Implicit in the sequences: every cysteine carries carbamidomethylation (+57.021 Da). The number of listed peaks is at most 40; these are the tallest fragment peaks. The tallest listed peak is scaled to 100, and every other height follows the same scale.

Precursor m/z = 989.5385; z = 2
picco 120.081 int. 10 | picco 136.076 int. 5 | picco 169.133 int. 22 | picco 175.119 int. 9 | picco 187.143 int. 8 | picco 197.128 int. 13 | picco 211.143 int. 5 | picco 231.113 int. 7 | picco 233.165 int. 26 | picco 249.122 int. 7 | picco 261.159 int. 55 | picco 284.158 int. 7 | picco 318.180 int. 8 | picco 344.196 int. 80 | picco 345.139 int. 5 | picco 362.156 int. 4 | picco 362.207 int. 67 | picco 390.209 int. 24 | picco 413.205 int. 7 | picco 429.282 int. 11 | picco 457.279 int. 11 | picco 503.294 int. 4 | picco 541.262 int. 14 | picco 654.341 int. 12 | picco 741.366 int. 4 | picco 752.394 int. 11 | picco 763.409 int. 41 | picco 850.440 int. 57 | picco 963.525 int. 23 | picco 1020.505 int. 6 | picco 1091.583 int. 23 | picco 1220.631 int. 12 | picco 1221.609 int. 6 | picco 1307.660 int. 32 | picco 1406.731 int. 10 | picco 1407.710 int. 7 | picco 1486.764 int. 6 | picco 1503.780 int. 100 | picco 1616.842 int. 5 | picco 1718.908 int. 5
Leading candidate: IFTLPVSEQISPYISQR - very high, 99%
Modified residues: none; Chemical formula: C91H144N22O27; Monoisotopic mass: 1977.0571 Da; Matched intensity: 92%; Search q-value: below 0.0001; Neutral mass: 1977.062 Da; Stretches of unproven order: I1-F2, P12-Y13, S15-Q16
Fragment annotation: {"immonium F": 120.081, "immonium Y": 136.076, "int PV-28": 169.133, "y1": 175.119, "int PV": 197.128, "int LP": 211.143, "int FT-18": 231.113, "a2": 233.165, "int FT": 249.122, "b2": 261.159, "int PVS": 284.158, "b3-18": 344.196, "int SEQ": 345.139, "b3": 362.207, "y3": 390.209, "int PVSE": 413.205, "b4-18": 457.279, "y4": 503.294, "int PVSEQ": 541.262, "int PVSEQI": 654.341, "y13^2+": 752.394, "y6": 763.409, "y7": 850.440, "y8": 963.525, "y9": 1091.583, "y10": 1220.631, "y11": 1307.660, "y12": 1406.731, "y13-17": 1486.764, "y13": 1503.780}

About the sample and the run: Digestion of the proteins employed trypsin. Instrument = Q Exactive; fragmentation = HCD.